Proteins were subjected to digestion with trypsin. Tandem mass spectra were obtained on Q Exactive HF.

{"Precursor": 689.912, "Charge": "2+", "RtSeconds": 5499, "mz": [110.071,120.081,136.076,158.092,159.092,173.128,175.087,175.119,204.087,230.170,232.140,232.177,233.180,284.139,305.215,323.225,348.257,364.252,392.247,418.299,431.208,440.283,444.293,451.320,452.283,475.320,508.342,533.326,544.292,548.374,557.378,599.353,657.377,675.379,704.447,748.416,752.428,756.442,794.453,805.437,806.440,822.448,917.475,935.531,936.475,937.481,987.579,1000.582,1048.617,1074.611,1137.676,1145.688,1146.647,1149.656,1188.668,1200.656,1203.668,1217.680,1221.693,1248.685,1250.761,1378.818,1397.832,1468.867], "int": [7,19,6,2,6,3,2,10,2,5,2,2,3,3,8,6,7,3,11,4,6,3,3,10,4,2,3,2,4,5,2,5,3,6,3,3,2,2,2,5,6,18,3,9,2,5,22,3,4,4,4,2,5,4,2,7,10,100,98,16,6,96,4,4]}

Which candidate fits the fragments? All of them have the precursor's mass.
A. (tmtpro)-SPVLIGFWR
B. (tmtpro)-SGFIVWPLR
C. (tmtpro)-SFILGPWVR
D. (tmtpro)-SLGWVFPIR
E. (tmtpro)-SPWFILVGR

Option E, (tmtpro)-SPWFILVGR.

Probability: 0.99
Peaks accounted for: 120.08: immonium F; 158.09: y1-NH3; 159.09: immonium W; 175.12: y1; 232.14: y2; 305.22: whole tag; 364.25: a1; 392.25: b1; 444.29: y4; 557.38: y5; 675.38: b3; 704.45: y6; 794.45: a4; 822.45: b4; 935.53: b5; 987.58: y8; 1048.62: b6; 1378.82: prec